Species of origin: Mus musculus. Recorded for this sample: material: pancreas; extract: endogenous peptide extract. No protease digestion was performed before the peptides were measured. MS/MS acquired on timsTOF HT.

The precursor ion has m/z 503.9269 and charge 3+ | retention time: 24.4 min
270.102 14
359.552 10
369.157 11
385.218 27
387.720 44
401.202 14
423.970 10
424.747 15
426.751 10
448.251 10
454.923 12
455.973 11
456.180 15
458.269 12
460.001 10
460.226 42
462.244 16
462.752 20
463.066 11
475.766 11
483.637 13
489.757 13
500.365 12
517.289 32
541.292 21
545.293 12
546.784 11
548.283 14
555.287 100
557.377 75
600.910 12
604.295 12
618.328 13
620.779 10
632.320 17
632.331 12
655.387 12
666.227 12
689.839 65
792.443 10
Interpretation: RLDAAKHMWPGDI (0.99)
Mods: none
Formula: C67H104N20O18S
Calculated monoisotopic mass: 1508.7558 Da
Measured neutral mass: 1508.759 Da
Interpreted peaks: 401.202 y4, 385.218 b3, 655.387 b6, 792.443 b7, 462.244 b8^2, 555.287 b9^2, 632.320 b11^2, 689.839 b12^2, 387.720 b7-18^2